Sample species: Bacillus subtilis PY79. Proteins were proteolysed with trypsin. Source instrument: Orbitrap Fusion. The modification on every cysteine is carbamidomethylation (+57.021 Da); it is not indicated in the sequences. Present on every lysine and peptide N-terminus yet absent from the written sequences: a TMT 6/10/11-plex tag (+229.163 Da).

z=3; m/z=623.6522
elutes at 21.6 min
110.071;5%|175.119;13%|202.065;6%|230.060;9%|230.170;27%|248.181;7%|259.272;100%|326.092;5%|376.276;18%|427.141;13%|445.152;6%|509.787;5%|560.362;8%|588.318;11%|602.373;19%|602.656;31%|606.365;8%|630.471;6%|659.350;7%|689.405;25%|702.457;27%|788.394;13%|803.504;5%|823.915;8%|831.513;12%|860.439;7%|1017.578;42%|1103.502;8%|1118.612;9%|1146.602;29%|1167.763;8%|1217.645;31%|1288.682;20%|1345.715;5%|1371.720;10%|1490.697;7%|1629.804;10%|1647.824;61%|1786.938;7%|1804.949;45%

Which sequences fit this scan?
1) KDEADEAATSAM[Oxidation]R | 99%

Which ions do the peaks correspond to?
1017.578: b5
1217.645: b7
1146.602: b6
230.170: intact tag
702.457: b2
1288.682: b8
175.119: y1
788.394: y8-CH4SO
1371.720: b9-H2O
1118.612: a6
1103.502: y11-CH4SO
659.350: y7-CH4SO
803.504: a3

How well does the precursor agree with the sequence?
The error is -0.2 ppm relative to the theoretical m/z of 623.6523.